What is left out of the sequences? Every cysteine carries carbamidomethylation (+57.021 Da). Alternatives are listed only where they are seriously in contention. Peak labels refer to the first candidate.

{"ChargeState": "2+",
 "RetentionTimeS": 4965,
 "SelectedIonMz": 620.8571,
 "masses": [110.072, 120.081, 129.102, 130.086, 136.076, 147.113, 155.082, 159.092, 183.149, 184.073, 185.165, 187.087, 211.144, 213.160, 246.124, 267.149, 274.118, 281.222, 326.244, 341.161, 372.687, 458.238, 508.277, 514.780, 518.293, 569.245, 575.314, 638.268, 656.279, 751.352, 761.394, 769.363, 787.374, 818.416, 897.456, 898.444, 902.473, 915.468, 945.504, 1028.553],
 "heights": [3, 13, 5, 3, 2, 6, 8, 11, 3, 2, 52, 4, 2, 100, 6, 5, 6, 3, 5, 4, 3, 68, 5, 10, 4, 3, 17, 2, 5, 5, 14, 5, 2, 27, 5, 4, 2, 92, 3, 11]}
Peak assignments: 129.102 y(1)-H2O, 130.086 y(1)-NH3, 147.113 y(1), 155.082 internal-PG, 159.092 imm W, 183.149 internal-LP-CO, 185.165 a(2), 211.144 internal-LP, 213.160 b(2), 326.244 b(3), 341.161 internal-PGW, 372.687 y(7)-NH3++, 458.238 y(9)++, 514.780 y(10)++, 518.293 y(5), 569.245 internal-PGWGGN, 575.314 y(6), 761.394 y(7), 818.416 y(8), 897.456 y(9)-H2O, 898.444 y(9)-NH3, 915.468 y(9), 1028.553 y(10)
Best candidate: VLLPGWGGNSIK [secure, 99%]
PTMs: none | Calculated mass: 1239.6976 Da | Precursor mass error: +1.7 ppm | Protein: Hsp10-like protein (A0A0F7SR70) | Protein's organism: Phaffia rhodozyma | Neutral mass: 1239.700 Da | Order not shown by the fragments: V1-L2, G8-I11

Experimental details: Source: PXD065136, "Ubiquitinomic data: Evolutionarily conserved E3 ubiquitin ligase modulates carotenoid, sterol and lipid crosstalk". The sample was prepared from Phaffia rhodozyma. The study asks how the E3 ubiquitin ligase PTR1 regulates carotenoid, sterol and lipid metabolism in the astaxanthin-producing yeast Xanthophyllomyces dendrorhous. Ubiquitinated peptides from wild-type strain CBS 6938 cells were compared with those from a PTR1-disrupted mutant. Proteins were extracted from 12 h cultures in urea buffer, alkylated with iodoacetamide, digested with trypsin and desalted on C18. K-ε-GG peptides were enriched by antibody. Analysis used nanoLC C18 on a Q Exactive HF-X in positive mode, DDA top20 with HCD. Conditions of this sample: strain: CBS 6938; genotype: wild type; material: cells; time: 12 h culture; extract: K-ε-GG ubiquitin remnant peptide enrichment. Protein cleavage by trypsin. For these measurements the instrument was Q Exactive HF-X and fragmentation was done by HCD.